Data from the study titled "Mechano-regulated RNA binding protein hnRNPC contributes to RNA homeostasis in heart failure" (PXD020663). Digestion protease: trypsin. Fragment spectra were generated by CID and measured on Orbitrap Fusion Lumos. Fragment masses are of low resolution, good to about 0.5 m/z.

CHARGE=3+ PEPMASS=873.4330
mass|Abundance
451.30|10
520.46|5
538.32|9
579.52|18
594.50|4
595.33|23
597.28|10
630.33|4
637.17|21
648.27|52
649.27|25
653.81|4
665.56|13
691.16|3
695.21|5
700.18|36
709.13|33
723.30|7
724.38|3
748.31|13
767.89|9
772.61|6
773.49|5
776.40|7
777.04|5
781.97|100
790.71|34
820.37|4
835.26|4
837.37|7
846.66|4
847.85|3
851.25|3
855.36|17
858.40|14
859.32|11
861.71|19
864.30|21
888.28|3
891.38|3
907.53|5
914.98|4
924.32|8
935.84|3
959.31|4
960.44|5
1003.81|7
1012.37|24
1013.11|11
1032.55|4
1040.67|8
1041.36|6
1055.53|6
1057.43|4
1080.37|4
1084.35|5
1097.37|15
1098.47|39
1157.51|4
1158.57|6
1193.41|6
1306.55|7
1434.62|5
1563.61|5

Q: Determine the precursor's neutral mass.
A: 2617.277 Da, i.e. (m/z − 1.00728) × 3.

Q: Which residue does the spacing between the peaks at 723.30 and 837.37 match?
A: Gap 114.07: asparagine (N), residue mass 114.04.

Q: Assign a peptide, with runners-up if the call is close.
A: [TMTpro]-DQTVSDNELQEMSNQGSK[TMTpro]
Conf.: 99%

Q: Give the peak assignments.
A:
451.30 → y1+
538.32 → y2+
595.33 → y3+
597.28 → b8++
648.27 → y9-H2O++ or y9-NH3++
653.81 → b9++
709.13 → b10-H2O++
723.30 → y4+
724.38 → y4+ isotope
748.31 → b4+
820.37 → y5-NH3+
837.37 → y5+
891.38 → b13++
924.32 → y6+
935.84 → y14++
1012.37 → b15++
1055.53 → y7+
1084.35 → b17++
1193.41 → b8+
1306.55 → b9+
1434.62 → b10+
1563.61 → b11+

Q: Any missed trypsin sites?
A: No, none.

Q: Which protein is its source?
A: Clusterin (CLU, P10909), residues 23 to 40.

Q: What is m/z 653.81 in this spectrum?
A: m/z 653.81 is labelled b9++, which refers to the first 9 residues (DQTVSDNEL), charge 2+.